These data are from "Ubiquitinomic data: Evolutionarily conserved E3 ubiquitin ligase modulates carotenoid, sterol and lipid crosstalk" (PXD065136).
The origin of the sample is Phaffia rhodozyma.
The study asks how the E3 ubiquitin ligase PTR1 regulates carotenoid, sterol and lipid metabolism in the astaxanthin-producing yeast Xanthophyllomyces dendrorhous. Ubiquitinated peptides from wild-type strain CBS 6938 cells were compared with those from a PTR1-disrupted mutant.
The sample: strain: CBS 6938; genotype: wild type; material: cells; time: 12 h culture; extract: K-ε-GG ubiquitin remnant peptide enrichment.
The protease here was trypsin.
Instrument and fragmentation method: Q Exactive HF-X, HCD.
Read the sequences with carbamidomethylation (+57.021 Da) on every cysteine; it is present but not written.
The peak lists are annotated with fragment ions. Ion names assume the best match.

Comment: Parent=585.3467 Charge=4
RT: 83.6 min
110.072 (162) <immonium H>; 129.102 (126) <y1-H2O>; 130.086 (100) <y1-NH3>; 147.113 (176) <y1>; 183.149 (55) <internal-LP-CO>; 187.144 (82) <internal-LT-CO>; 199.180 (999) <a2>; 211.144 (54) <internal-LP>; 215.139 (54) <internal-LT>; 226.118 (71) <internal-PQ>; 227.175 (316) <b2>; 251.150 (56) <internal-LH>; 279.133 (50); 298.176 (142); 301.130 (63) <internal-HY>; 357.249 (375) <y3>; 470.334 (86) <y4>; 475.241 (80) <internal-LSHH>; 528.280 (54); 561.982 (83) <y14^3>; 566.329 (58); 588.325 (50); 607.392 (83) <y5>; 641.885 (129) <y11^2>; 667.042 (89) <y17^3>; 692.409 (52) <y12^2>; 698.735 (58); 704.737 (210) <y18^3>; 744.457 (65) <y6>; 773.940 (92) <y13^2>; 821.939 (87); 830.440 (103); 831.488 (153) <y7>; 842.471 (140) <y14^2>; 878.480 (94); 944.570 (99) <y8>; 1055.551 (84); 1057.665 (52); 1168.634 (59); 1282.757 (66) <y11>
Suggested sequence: IILTTLHYTPQLLSHHLPLK
Match confidence: 99%
Also possible: n/a
Modifications: none
Intensity explained: 82%
Cleavages seen: 13 of 19
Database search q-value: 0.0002
Precursor neutral mass: 2337.358 Da